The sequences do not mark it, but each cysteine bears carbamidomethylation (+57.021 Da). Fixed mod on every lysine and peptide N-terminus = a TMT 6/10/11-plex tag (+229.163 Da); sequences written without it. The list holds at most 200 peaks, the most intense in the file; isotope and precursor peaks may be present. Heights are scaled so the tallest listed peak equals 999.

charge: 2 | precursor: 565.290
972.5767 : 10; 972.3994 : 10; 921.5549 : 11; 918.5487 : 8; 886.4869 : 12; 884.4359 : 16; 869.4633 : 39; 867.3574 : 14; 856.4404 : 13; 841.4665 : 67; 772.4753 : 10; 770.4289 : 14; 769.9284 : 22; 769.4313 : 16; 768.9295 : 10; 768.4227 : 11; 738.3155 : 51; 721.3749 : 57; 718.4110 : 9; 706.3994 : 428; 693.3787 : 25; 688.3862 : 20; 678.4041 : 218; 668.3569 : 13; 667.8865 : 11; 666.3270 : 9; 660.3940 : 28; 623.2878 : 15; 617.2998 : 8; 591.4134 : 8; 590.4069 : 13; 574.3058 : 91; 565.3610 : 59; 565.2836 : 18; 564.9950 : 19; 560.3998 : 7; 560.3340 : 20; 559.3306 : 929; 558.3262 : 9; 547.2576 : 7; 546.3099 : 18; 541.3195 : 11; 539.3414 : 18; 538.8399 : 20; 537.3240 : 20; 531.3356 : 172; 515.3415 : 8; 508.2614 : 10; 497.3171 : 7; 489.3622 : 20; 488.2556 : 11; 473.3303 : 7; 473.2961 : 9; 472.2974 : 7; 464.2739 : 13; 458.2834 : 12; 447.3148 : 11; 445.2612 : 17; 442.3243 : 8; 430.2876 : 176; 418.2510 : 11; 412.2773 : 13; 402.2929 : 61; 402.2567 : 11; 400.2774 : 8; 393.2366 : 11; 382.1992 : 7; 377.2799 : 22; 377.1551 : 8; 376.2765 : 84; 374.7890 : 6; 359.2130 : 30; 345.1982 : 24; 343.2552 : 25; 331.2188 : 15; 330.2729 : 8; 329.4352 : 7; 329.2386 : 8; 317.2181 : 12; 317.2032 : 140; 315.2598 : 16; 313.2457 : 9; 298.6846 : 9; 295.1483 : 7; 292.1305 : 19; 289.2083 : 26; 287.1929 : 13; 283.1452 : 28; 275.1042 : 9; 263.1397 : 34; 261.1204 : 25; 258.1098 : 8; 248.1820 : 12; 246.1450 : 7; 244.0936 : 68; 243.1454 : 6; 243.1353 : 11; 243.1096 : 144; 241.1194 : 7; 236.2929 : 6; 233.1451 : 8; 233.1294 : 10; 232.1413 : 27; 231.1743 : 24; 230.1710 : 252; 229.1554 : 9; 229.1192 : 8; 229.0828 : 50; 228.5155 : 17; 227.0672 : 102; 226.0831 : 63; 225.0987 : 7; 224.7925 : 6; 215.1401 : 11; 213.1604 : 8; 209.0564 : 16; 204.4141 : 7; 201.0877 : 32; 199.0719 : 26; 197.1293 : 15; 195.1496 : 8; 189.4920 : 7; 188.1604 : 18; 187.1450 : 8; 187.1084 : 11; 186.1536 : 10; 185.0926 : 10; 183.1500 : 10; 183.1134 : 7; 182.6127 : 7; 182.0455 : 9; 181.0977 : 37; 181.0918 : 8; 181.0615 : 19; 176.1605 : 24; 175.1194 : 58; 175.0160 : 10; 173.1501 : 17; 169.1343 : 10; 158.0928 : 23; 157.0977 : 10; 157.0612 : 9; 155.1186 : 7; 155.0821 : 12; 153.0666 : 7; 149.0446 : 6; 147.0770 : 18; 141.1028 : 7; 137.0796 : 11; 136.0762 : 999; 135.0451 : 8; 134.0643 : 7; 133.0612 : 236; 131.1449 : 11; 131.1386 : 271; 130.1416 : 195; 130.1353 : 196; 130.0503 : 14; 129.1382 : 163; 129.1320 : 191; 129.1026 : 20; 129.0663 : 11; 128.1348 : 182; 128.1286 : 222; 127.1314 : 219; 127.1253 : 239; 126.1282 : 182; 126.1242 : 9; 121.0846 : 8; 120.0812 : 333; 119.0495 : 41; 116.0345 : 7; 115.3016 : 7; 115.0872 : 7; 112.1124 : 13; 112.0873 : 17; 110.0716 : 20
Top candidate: SLEFYQN (prob. 98%)
Modified residues: only the fixed ones
Explained intensity: 74%
Cleavages seen: 6 of 6
Source protein: Glyoxalase I (GLO1, P50107)
Protein positions: 196-202
Observed mass: 1128.565 Da
Order not fixed by the main ion series: none
Fragment assignments:
116.0345 y1-NH3
120.0812 immonium F
121.0846 immonium F 13C
126.1242 reporter ion
126.1282 reporter ion
127.1253 reporter ion
127.1314 reporter ion
128.1286 reporter ion
128.1348 reporter ion
129.1320 reporter ion
129.1382 reporter ion
130.1353 reporter ion
130.1416 reporter ion
131.1386 reporter ion
131.1449 reporter ion
133.0612 y1
134.0643 y1 13C
136.0762 immonium Y
137.0796 immonium Y 13C
215.1401 internal LE-CO
230.1710 intact tag
231.1743 intact tag 13C
243.1096 y2-H2O
243.1353 internal LE
244.0936 y2-NH3
261.1204 y2
289.2083 a1
292.1305 internal YQ
317.2032 b1
402.2929 a2
412.2773 b2-H2O
430.2876 b2
531.3356 a3
541.3195 b3-H2O
559.3306 b3
560.3340 b3 13C
678.4041 a4
688.3862 b4-H2O
706.3994 b4
841.4665 a5
869.4633 b5

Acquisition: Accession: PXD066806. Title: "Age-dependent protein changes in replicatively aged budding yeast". Species sampled: Saccharomyces cerevisiae. The digesting enzyme was trypsin. The measurements were made on Q Exactive.